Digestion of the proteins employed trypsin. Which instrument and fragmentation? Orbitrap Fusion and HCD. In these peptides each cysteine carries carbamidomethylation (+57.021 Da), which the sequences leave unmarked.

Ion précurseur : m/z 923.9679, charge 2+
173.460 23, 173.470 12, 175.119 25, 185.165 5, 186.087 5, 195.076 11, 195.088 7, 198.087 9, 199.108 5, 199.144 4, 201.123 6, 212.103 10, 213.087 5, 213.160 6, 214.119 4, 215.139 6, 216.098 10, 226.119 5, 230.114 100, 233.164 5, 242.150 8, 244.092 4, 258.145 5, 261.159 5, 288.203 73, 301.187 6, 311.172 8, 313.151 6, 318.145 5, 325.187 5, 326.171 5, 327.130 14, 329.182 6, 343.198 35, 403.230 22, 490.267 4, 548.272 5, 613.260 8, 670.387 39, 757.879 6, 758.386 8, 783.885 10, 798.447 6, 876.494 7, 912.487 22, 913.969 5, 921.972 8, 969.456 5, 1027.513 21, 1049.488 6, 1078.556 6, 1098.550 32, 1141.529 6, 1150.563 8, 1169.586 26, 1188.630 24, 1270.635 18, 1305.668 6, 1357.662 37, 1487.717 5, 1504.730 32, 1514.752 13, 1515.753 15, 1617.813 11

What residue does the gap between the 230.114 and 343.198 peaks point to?
Peak-to-peak difference 113.084; matches leucine or isoleucine (L/I), residue mass 113.084.

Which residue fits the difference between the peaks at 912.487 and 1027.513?
The distance between the peaks is 115.026, which fits the residue mass of aspartate (D), 115.027.

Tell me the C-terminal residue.
Arginine, symbol R.

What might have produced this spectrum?
TQIFSTAADNQPAVDIR
Certainty: confident
Other candidates: nothing close

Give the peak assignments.
  230.11 b2
  288.20 y2
  670.39 y6
  1357.66 y13
  343.20 b3
  1098.55 y10
  1504.73 y14
  1169.59 y11
  175.12 y1
  912.49 y8
  403.23 y3
  1027.51 y9
  1270.64 y12
  1617.81 y15
  212.10 b2-H2O
  242.15 int QI
  798.45 y7
  1049.49 b10
  261.16 int IF
  213.09 b2-NH3
  326.17 b3-NH3
  226.12 int QP
  325.19 b3-H2O
  1487.72 y14-NH3
  233.16 int IF-CO
  490.27 b4